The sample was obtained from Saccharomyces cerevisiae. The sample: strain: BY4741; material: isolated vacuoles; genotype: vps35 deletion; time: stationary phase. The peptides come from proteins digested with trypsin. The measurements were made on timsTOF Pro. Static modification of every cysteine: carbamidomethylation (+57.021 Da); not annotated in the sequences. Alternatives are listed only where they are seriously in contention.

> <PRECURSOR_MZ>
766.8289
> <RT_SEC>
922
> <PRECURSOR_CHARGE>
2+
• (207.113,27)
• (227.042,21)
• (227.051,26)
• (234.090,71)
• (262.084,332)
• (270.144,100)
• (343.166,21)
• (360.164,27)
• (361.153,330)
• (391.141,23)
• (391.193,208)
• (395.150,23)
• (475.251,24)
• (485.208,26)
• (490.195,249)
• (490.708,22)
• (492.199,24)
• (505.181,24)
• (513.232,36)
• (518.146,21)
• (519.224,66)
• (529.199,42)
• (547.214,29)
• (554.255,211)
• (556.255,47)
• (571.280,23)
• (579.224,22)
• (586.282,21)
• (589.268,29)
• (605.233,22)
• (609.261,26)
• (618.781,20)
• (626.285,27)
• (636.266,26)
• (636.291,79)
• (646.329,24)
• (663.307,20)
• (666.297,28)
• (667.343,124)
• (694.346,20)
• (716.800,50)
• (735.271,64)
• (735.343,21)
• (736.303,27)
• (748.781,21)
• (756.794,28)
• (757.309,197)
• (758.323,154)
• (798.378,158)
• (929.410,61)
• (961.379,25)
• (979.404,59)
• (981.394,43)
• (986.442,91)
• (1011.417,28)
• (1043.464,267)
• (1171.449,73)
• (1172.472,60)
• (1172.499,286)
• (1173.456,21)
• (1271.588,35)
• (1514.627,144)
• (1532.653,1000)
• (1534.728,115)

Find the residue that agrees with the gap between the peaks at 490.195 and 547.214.
Observed 57.019, residue mass 57.021, matched to glycine (G).

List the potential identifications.
TCVEGGMMLYSER
Est. probability: 99%

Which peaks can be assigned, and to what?
precursor at 1532.653; b2 at 262.084; b3 at 361.153; y10 at 1172.499; y9 at 1043.464; b4 at 490.195; y4 at 554.255; y3 at 391.193; y6 at 798.378; precursor-NH3²⁺ at 758.323; y5 at 667.343; y8 at 986.442; y11²⁺ at 636.291; a2 at 234.090; a5 at 519.224; b7 at 735.271; y7 at 929.410; b9 at 979.404; b5-H2O at 529.199; y9-H2O²⁺ at 513.232; y11 at 1271.588; b5 at 547.214; y8-NH3²⁺ at 485.208; b9-H2O at 961.379